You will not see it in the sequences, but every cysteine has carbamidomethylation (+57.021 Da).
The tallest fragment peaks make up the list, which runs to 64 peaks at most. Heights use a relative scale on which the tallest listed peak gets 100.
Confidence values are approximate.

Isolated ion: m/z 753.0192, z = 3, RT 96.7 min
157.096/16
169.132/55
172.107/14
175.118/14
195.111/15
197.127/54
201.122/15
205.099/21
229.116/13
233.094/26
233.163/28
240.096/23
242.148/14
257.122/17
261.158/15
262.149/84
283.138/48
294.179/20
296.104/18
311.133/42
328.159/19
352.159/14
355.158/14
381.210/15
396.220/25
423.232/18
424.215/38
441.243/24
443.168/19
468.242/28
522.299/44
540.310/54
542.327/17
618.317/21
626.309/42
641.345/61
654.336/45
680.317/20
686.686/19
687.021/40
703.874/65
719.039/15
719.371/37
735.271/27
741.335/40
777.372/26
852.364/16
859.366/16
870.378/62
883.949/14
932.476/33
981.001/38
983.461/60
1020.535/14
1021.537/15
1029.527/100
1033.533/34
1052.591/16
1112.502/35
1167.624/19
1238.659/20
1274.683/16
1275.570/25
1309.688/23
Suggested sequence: QQAIVPGQCYELEDGTSSFK
Estimated probability: 0.99
Mods: only the fixed ones | Matched intensity: 39% | Organism: Sparus aurata | Residues whose order the peaks leave open: P6-C9, G15-T16, F19-K20
Peaks accounted for: b2-NH3 at 240.096; b2 at 257.122; internal PGQ at 283.138; y2 at 294.179; b3-NH3 at 311.133; b3 at 328.159; y3 at 381.210; b4-H2O at 423.232; b4-NH3 at 424.215; b4 at 441.243; internal PGQC at 443.168; y4 at 468.242; b5-H2O at 522.299; b5 at 540.310; y6 at 626.309; internal PGQCYE at 735.271; y7 at 741.335; y8-H2O at 852.364; y15++ at 859.366; y8 at 870.378; y9 at 983.461; y10 at 1112.502; y11 at 1275.570

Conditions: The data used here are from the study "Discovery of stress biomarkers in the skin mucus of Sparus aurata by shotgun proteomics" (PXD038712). The sample originates from Sparus aurata. Experimental condition: material: skin mucus; treatment: hypoxia. Digestion: trypsin. The instrument in this experiment was Q Exactive.